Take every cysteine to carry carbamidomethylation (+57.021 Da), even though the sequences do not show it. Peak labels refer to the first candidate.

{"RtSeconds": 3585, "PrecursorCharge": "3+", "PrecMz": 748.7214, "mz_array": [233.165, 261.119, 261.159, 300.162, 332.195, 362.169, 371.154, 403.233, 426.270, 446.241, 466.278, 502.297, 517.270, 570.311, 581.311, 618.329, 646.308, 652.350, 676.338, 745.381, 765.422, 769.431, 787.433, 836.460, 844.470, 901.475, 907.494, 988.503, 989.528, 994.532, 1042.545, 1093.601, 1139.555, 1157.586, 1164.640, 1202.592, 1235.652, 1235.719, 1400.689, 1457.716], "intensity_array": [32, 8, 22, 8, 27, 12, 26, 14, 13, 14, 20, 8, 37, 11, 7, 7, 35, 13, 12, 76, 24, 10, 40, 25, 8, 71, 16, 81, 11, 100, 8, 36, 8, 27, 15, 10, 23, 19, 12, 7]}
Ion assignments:
y4 446.24
y5 +A 517.27
y6 +E 646.31
y7 +V 745.38
y9 +GV 901.48
y10 +S 988.50
y12 +DV 1202.59
y15 +PGT 1457.72
b4 426.27
b7 +PYT 787.43
b10 +PGT 1042.55
b11 +D 1157.59
b14 +VSG 1400.69
b7-H2O 769.43
b11-H2O 1139.56
int(PYT) 362.17
int(PGTD) 371.15
Proposed peptide: KPSLPYTPGTDVSGVVEAVGDR (near certain, 99%)
Mods: none
Chemical formula: C98H158N26O34
Calculated monoisotopic mass: 2243.1434 Da
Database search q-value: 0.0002

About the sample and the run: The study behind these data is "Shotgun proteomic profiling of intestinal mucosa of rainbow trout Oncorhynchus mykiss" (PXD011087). Sampled organism(s): Oncorhynchus mykiss. Posterior intestinal mucosa scraped, pooled from 3 fish, lysed in urea/thiourea/CHAPS buffer, FASP digestion with trypsin/Lys-C, iRT peptides spiked; microflow C18 LC on TripleTOF 5600+, information-dependent acquisition (Top-40) for library, SWATH for quantification. The sample: material: posterior intestinal mucosa; treatment: Yersinia ruckeri biotype 2 (A7959-11) bath exposure; time: 3 days post exposure; extract: FASP tryptic digest. Proteins were subjected to digestion with trypsin. The peptides were measured on TripleTOF 5600.